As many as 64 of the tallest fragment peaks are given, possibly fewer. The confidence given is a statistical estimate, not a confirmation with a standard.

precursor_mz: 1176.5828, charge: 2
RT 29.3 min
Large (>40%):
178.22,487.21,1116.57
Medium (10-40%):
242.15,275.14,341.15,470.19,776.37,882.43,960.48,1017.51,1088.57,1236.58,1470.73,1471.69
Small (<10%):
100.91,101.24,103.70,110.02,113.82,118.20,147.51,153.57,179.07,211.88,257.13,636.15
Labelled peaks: 275.14 y2 +QQ, 487.21 y4 +PD, 882.43 y8, 1236.58 y11 +PQE, 242.15 b3 +AAV, 960.48 b9, 1017.51 b10 +G, 1116.57 b11 +V, 1470.73 b14 +PQE, 257.13 y2-18, 470.19 y4-17, 1088.57 a11, 341.15 internal-PDQ
ID: AAVVPQEHQGVPQEPQGLPDQQ 0.90
Modifications: none
Formula: C101H158N30O35
Explained intensity: 67%
Cleavages seen: 7 of 21
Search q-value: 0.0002
Peptide ends: one end was not made by the enzyme
Order not fixed by the main ion series: A1-V3, V4-Q9, P12-E14, P15-L18, P19-D20

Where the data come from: Recorded for this sample: run type: standard; material: synthetic tryptic peptide pool. For these measurements the instrument was Orbitrap Fusion ETD and fragmentation was done by HCD. Source: synthetic peptides.